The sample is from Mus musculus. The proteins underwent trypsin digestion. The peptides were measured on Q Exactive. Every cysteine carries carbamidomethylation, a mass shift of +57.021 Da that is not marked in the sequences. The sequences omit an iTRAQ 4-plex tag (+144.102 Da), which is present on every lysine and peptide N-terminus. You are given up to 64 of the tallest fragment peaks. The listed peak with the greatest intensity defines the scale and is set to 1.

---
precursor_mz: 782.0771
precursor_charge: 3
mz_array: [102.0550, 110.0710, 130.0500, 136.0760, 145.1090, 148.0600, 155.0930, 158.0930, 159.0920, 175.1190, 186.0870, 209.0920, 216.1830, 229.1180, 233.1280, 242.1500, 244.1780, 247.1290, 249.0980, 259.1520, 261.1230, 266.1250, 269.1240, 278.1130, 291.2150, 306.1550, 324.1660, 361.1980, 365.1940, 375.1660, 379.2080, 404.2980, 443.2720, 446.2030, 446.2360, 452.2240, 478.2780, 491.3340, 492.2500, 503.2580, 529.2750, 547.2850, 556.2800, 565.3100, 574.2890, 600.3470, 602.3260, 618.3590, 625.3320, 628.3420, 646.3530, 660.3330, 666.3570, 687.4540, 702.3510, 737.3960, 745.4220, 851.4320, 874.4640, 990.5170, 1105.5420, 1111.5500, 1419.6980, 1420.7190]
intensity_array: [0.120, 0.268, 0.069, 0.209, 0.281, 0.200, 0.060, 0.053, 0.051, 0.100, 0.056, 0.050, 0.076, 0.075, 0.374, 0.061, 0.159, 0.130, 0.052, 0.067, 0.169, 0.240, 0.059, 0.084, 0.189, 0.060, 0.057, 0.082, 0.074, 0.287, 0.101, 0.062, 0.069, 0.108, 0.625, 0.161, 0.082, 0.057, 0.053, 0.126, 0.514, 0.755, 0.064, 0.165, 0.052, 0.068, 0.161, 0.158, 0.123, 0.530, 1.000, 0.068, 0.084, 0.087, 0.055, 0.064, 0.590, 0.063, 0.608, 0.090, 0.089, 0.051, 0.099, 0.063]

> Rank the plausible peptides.
VSDTVVEPYNATLSVHQLVE (confident)

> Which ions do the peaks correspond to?
102.0550 (imm(E)), 110.0710 (imm(H)), 130.0500 (y1-18), 136.0760 (imm(Y)), 145.1090 (cleaved tag), 148.0600 (y1), 158.0930 (NA-28 internal), 186.0870 (NA internal), 216.1830 (a1), 229.1180 (y2-18), 233.1280 (PY-28 internal), 242.1500 (QL internal), 244.1780 (b1), 247.1290 (y2), 261.1230 (PY internal), 266.1250 (HQ internal), 278.1130 (YN internal), 306.1550 (SVH-18 internal), 324.1660 (SVH internal), 365.1940 (VHQ internal), 375.1660 (PYN internal), 379.2080 (HQL internal), 446.2030 (PYNA internal), 446.2360 (b3), 452.2240 (SVHQ internal), 478.2780 (VHQL internal), 529.2750 (b4-18), 547.2850 (b4), 618.3590 (a5), 625.3320 (y5), 628.3420 (b5-18), 646.3530 (b5), 660.3330 (PYNATL internal), 745.4220 (b6), 874.4640 (b7), 1420.7190 (b12)